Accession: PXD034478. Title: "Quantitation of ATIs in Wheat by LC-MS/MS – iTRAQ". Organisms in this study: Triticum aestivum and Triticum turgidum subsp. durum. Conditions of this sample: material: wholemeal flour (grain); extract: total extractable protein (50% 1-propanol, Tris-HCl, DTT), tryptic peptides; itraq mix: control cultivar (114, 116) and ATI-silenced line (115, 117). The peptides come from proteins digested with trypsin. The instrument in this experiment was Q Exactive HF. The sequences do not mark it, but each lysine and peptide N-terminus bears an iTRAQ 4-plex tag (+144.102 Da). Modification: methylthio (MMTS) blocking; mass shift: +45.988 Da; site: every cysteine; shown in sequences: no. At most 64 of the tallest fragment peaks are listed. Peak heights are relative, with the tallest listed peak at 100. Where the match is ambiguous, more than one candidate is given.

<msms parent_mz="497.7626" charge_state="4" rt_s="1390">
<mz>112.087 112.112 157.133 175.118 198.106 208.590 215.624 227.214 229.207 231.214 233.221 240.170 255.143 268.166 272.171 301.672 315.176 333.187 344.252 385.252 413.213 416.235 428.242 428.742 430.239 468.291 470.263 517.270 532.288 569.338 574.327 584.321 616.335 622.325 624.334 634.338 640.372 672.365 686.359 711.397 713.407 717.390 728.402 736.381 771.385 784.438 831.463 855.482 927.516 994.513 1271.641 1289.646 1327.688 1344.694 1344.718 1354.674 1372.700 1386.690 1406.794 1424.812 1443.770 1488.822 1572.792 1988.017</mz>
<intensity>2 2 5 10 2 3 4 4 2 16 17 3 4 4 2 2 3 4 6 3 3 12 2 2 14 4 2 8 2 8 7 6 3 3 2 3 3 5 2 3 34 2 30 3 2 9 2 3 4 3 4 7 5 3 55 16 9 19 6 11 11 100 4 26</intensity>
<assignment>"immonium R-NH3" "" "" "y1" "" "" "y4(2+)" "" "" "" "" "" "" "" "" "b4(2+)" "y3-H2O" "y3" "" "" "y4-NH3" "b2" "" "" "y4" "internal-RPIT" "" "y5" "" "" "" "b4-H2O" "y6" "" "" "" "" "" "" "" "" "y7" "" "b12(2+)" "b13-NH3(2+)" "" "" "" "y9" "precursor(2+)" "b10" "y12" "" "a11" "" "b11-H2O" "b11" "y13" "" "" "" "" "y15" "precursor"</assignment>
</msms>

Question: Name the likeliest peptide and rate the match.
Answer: {"RDVSPGCRPITVSPGTR": "secure, 99%"}

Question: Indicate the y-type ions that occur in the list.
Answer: y1, y3, y4, y5, y6, y7, y9, y12, y13 and y15.

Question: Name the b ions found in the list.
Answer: b2, b4, b10, b11 and b12.